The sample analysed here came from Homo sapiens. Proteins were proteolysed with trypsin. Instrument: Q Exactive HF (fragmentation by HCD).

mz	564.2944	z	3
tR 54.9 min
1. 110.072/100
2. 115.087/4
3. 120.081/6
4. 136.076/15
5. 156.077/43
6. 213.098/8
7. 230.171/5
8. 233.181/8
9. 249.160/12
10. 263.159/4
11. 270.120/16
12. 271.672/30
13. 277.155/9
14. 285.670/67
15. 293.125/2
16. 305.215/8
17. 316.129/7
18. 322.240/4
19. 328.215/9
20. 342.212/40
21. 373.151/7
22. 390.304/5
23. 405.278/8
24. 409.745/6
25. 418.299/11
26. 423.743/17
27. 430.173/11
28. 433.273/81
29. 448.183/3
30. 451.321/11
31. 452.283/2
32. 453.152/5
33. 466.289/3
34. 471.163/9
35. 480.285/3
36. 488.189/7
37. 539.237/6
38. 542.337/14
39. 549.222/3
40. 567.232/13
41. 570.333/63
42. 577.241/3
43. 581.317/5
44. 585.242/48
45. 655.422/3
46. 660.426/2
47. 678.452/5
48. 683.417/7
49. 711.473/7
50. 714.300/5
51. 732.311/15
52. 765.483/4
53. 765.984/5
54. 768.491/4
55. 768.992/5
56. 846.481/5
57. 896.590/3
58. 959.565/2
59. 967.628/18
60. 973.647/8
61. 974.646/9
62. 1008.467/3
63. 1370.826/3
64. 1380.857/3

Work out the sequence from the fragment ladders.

A precursor at m/z 564.2944 with charge 3+ means a neutral mass of 1689.861 Da.

y series, reading in from the C-terminus, initial value water plus a proton (19.018):
y1 156.077: +137.059 = H
y2 213.098: +57.021 = G
y3 270.120: +57.022 = G
y 488.189: +218.069 = a gap that fits A + M(+15.99), or M + S (order open)
y 585.242: +97.053 = P
y 732.311: +147.069 = F
y 1008.467: +276.156 = a gap that fits L/I + Y (order open)
Last y ion to whole peptide (MH+): 682.40 = an open gap

From the N-terminus, the b series, with one proton (1.007) as its origin:
b1 433.273: +432.266 = Q with the terminal +304.21
b2 570.333: +137.060 = H
b3 683.417: +113.084 = L/I
b4 846.481: +163.064 = Y
b5 959.565: +113.084 = L/I

Reading, N- to C-terminus: [+304.2071]-QHLYLFP[gap 218.069]GGH (unresolved stretches are given as masses). Any L could be I.

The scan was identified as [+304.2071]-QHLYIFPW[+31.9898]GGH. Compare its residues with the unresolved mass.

218.069 Da is W[+31.9898], whose residues add up to 218.069.
Calculated mass 1689.859 Da; observed 1689.861 Da.

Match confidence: 90%
Marked peaks:
ion	m/z
imm(H)	110.072
b1	433.273
b2++	285.670
b2	570.333
y5	585.242
y1	156.077
b3++	342.212
b4++	423.743
y3	270.120
y6	732.311
imm(Y)	136.076
a2	542.337
int(PW[+31.9898]GG)	430.173
b2-NH3++	277.155
y2	213.098
intact tag	305.215
a1	405.278
int(PW[+31.9898])	316.129
y4	488.189
b3	683.417
int(PW[+31.9898]G)	373.151
imm(F)	120.081
b4	846.481
b5++	480.285
a3	655.422
y8	1008.467
b5	959.565
y5++	293.125